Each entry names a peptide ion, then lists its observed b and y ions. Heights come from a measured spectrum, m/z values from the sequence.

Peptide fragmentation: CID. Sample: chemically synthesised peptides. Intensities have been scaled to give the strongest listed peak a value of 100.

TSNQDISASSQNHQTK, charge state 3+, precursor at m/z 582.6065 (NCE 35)
189.087	4	b2
248.160	1	y2
257.143	1	y4 2+
303.130	1	b3
314.164	1	y5 2+
376.219	1	y3
421.709	1	y7 2+
431.188	3	b4
465.225	2	y8 2+
500.744	4	y9 2+
513.278	3	y4
544.260	11	y10 2+
546.215	3	b5
600.802	11	y11 2+
627.321	1	y5
658.315	29	y12 2+
659.299	4	b6
685.800	1	b13 2+
722.345	25	y13 2+
746.332	1	b7
749.829	1	b14 2+
755.379	1	y6
779.366	100	y14 2+
817.369	1	b8
822.882	12	y15 2+
842.411	1	y7
904.401	1	b9
929.444	1	y8
991.433	1	b10
1000.481	1	y9
1087.513	1	y10
1119.491	1	b11
1200.597	1	y11
1233.534	1	b12

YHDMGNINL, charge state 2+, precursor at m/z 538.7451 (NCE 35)
246.145	36	y2
274.102	1	b4 2+
301.130	3	b2
359.229	9	y3
416.156	12	b3
416.176	12	b7 2+
457.213	2	y8 2+
473.198	100	b8 2+
473.272	100	y4
530.293	91	y5
547.197	3	b4
604.218	2	b5
661.334	1	y6
718.261	22	b6
776.361	2	y7
831.345	80	b7
913.420	1	y8
945.388	21	b8

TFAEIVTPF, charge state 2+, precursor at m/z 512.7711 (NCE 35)
166.086	45	y1
249.123	4	b2
263.139	20	y2
320.160	16	b3
364.187	73	y3
449.203	11	b4
463.255	16	y4
562.287	5	b5
576.339	5	y5
661.356	100	b6
705.382	2	y6
762.403	16	b7
776.419	1	y7
859.456	65	b8

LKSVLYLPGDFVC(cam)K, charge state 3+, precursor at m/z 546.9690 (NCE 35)
214.647	1	b4 2+
242.186	1	b2
271.189	1	b5 2+
277.144	2	y4 2+
307.143	1	y2
329.218	1	b3
334.657	1	y5 2+
352.721	2	b6 2+
363.168	1	y6 2+
406.212	1	y3
409.263	19	b7 2+
411.694	100	y7 2+
428.287	1	b4
457.789	3	b8 2+
468.236	20	y8 2+
486.300	1	b9 2+
541.371	1	b5
543.813	1	b10 2+
553.280	1	y4
606.310	1	y10 2+
666.882	1	b12 2+
668.307	2	y5
699.360	1	y12 2+
704.434	23	b6
725.329	6	y6
746.897	2	b13 2+
763.408	1	y13 2+
817.518	50	b7
822.381	58	y7
935.466	1	y8
971.592	1	b9
1086.619	1	b10
1098.529	1	y9
1233.688	1	b11

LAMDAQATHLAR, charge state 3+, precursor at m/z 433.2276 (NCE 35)
175.119	1	y1
185.128	8	b2
246.156	1	y2
248.653	1	y4 2+
299.177	1	y5 2+
316.169	1	b3
334.696	1	y6 2+
359.240	1	y3
398.725	1	y7 2+
434.243	1	y8 2+
470.221	1	b9 2+
491.757	16	y9 2+
496.299	1	y4
502.233	1	b5
526.763	1	b10 2+
557.277	100	y10 2+
562.282	1	b11 2+
592.796	20	y11 2+
597.347	1	y5
630.292	1	b6
668.384	1	y6
701.329	1	b7
796.442	1	y7
802.376	1	b8
867.480	1	y8
939.435	1	b9
982.506	1	y9

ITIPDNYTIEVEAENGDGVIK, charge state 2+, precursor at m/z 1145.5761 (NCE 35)
359.265	1	y3
416.287	2	y4
425.276	1	b4
516.254	1	y10 2+
531.314	1	y5
540.303	1	b5
588.335	3	y6
654.346	1	b6
702.378	7	y7
737.375	1	y14 2+
817.409	3	b7
831.421	8	y8
902.458	17	y9
918.457	2	b8
981.968	100	y18 2+
1031.500	29	y10
1031.541	29	b9
1038.510	24	y19 2+
1089.034	1	y20 2+
1130.569	15	y11
1160.583	1	b10
1259.611	36	y12
1259.652	36	b11
1372.695	13	y13
1388.694	1	b12
1459.731	1	b13
1473.743	18	y14
1588.774	1	b14
1636.807	6	y15
1702.817	1	b15
1750.849	5	y16
1865.876	1	y17
1874.865	3	b17
1931.887	1	b18
1962.929	13	y18

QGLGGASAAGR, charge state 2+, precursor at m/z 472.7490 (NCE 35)
175.119	2	y1
186.087	7	b2
231.127	1	y5 2+
232.140	33	y2
295.156	1	y7 2+
299.171	47	b3
303.178	45	y3
323.667	4	y8 2+
356.193	7	b4
374.215	39	y4
380.209	20	y9 2+
408.720	3	y10 2+
413.214	2	b5
461.247	94	y5
484.251	4	b6
532.284	36	y6
571.283	4	b7
589.305	58	y7
642.321	3	b8
646.327	100	y8
713.358	2	b9
759.411	12	y9
770.379	1	b10
816.432	3	y10

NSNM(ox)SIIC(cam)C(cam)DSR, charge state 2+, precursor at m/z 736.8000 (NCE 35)
262.151	10	y2
316.125	2	b3
377.178	5	y3
405.665	1	y6 2+
462.207	1	y7 2+
463.161	9	b4
537.209	22	y4
550.193	4	b5
579.241	4	y9 2+
636.263	24	y10 2+
663.277	18	b6
679.779	14	y11 2+
697.239	80	y5
776.361	14	b7
810.323	100	y6
923.407	14	y7
936.391	5	b8
1010.439	30	y8
1096.422	3	b9
1157.475	13	y9
1211.449	10	b10
1271.518	3	y10
1298.481	2	b11
1358.550	1	y11